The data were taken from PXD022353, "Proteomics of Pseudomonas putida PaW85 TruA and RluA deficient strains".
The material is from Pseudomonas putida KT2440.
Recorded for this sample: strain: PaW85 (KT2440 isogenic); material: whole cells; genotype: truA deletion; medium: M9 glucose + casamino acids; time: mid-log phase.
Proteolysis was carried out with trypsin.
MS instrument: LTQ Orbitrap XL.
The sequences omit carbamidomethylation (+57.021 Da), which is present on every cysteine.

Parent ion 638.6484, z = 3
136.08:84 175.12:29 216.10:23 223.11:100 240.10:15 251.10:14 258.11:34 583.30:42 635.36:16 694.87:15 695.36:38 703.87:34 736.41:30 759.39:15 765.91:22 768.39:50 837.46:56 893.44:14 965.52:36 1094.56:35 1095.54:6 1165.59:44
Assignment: GASYEQLAEQTTANFKR
Estimated confidence: 0.99
Modifications: none
Molecular formula: C82H128N24O29
Theoretical neutral mass: 1912.9279 Da
Explained intensity: 96%
Bond coverage: 11 of 16
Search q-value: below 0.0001
Protein's organism: Pseudomonas putida
Observed mass: 1912.923 Da
Interpreted peaks: 136.08 Y immonium | 175.12 y1 | 216.10 b3 | 223.11 internal SY-CO | 240.10 internal EQ-H2O | 251.10 internal SY | 258.11 internal EQ | 583.30 y10²⁺ | 635.36 y5 | 694.87 y12-H2O²⁺ | 695.36 y12-NH3²⁺ | 703.87 y12²⁺ | 736.41 y6 | 759.39 y13-H2O²⁺ | 768.39 y13²⁺ | 837.46 y7 | 893.44 y15²⁺ | 965.52 y8 | 1094.56 y9 | 1165.59 y10